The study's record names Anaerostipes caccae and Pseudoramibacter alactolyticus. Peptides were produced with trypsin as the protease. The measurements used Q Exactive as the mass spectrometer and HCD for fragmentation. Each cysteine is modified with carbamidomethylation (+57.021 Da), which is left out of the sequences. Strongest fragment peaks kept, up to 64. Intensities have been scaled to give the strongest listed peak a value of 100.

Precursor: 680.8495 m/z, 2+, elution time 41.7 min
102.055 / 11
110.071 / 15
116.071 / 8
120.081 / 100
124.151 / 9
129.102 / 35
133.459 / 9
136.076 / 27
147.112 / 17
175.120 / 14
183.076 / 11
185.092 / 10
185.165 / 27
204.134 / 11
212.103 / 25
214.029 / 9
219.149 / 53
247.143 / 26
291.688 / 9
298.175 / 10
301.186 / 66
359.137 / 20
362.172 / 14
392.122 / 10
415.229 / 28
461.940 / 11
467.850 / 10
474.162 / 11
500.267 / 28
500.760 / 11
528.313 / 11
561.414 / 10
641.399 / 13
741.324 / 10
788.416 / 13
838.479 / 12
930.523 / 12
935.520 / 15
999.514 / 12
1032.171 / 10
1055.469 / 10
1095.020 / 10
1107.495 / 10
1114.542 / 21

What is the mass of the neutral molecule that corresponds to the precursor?
1359.684 Da; that is (m/z − 1.00728) times 2.

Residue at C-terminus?
The residue is lysine (K).

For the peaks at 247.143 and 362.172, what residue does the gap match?
The separation is 115.029, consistent with aspartate (D) at residue mass 115.027.

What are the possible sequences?
VFDPNM[Oxidation]ILNPGK - 0.99

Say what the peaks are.
120.081 -> F immonium; 301.186 -> y3; 219.149 -> a2; 129.102 -> y1-18; 500.267 -> y9(2+); 415.229 -> y4; 247.143 -> b2; 212.103 -> int. PN; 359.137 -> int. PNM[Oxidation]; 147.112 -> y1; 362.172 -> b3; 641.399 -> y6; 838.479 -> y8-64; 528.313 -> y5; 474.162 -> int. DPNM[Oxidation]; 204.134 -> y2